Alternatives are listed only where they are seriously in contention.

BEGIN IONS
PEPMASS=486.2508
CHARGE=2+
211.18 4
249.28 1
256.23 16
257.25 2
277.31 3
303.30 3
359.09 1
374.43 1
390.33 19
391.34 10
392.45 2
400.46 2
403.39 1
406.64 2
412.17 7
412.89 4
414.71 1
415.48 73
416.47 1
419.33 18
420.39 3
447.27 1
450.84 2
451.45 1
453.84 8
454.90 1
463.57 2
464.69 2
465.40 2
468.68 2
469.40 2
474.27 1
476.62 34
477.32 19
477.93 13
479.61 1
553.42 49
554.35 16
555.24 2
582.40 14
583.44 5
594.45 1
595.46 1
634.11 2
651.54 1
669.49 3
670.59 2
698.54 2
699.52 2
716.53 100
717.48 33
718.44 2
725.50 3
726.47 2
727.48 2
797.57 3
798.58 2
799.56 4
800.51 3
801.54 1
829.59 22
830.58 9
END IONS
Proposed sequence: AAIYYSQR (firm, 99%)
Molecular formula: C44H66N12O13
Precursor error: -0.2 ppm
Intensity explained: 75%
Bond coverage: 7 of 7
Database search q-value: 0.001
Observed mass: 970.487 Da
Peptide ends: one end was not made by the enzyme
Ion assignments: y5 at 716.53 | y6++ at 415.48 | y4 at 553.42 | y5 isotope at 717.48 | y6 at 829.59 | p-H2O++ at 477.32 | y3 at 390.33 | b4 at 419.33 | y4 isotope at 554.35 | b3 at 256.23 | b5 at 582.40 | y6 isotope at 830.58 | b5 isotope at 583.44 | b4 isotope at 420.39 | b6 at 669.49 | b7 at 797.57 | y2 at 303.30 | y4++ at 277.31 | y7++ at 450.84 | y5-NH3 at 699.52 | b7 isotope at 798.58 | b6 isotope at 670.59

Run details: This one is from Selaginella moellendorffii. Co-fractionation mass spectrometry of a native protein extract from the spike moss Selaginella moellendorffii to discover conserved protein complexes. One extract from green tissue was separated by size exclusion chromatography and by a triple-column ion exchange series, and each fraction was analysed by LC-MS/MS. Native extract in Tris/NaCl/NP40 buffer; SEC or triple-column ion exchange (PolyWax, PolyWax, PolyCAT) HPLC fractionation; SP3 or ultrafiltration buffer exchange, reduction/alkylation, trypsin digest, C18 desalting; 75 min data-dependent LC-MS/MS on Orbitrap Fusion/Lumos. Sample conditions: run type: fraction series; material: green tissue; extract: native protein extract, size exclusion chromatography; fraction: SEC fraction 26. Cleaved with trypsin. Which instrument? Orbitrap Fusion Lumos. Low-resolution MS/MS; allow 0.5 m/z on fragment masses.